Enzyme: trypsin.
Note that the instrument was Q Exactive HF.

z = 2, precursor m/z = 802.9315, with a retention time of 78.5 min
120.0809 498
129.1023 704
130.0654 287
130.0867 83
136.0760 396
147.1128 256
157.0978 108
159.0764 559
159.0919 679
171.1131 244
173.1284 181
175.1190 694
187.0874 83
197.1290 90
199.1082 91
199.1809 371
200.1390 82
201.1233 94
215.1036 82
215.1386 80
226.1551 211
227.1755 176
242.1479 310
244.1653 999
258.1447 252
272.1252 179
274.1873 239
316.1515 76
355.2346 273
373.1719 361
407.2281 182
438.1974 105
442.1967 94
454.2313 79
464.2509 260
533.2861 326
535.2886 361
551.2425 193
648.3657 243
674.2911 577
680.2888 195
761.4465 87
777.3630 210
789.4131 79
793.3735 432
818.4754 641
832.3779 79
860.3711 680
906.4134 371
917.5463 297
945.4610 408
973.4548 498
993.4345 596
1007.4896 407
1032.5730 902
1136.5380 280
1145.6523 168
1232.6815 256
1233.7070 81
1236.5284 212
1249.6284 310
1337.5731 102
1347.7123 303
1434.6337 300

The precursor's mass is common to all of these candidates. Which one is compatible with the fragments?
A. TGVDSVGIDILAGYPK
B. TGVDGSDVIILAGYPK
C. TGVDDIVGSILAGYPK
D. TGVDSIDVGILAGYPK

It's D: TGVDSIDVGILAGYPK. Matching b and y ions: 13 for A, 12 for B, 12 for C and 15 for D.

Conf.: 99%
Identified fragments: 129.10 = y1-H2O, 130.09 = y1-NH3, 136.08 = immonium Y, 147.11 = y1, 159.08 = b2, 226.16 = y2-H2O, 242.15 = internal-LAG, 244.17 = y2, 258.14 = b3, 272.13 = internal-GVD, 316.15 = internal-DSI, 355.23 = internal-GILA, 373.17 = b4, 407.23 = y3, 442.20 = b5-H2O, 464.25 = y4, 535.29 = y5, 648.37 = y6, 818.48 = y8, 917.55 = y9, 1032.57 = y10, 1145.65 = y11, 1232.68 = y12, 1347.71 = y13
Probable second peptide in the scan: DRC[+57.0215]LEWLPTGWSEEDC[+57.0215]VVR, charge 3, m/z 803.03; its peaks: 175.12 = y1, 274.19 = y2, 533.29 = y4, 674.29 = b5, 860.37 = b6, 973.45 = b7, 993.43 = y8, 1236.53 = y10, 1337.57 = y11, 1434.63 = y12